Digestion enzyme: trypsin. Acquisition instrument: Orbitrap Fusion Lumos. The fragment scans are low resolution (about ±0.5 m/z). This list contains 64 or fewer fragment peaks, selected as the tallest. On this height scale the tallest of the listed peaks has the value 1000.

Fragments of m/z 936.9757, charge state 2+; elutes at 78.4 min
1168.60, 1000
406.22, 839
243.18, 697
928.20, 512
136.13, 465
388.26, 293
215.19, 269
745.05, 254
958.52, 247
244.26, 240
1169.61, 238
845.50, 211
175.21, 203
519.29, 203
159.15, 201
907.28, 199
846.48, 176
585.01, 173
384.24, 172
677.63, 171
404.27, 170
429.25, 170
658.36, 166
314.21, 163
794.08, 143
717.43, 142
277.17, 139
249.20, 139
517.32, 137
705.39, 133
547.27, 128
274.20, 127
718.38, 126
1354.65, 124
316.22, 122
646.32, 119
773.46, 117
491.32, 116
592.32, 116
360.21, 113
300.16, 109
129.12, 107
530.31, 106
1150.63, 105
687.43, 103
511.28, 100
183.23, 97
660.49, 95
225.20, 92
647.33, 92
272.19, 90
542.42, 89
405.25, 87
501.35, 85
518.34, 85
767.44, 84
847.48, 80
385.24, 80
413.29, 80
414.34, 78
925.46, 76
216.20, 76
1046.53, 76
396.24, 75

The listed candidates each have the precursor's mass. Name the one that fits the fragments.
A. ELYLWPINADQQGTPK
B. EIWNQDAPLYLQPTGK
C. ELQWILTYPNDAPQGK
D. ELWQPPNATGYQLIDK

ELYLWPINADQQGTPK, option A.

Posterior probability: 0.99
What each peak is: 1168.60 y11, 406.22 b3, 243.18 b2, 928.20 parent-H2O²⁺, 136.13 imm. Y, 388.26 b3-H2O, 215.19 a2, 958.52 y9, 1169.61 y11 iso1, 519.29 b4, 159.15 imm. W, 585.01 y11²⁺, 384.24 y4-H2O, 658.36 y6, 705.39 b5, 1354.65 y12, 773.46 y7, 491.32 a4, 129.12 y1-H2O, 530.31 y5, 1150.63 y11-H2O, 687.43 b5-H2O, 225.20 b2-H2O, 501.35 b4-H2O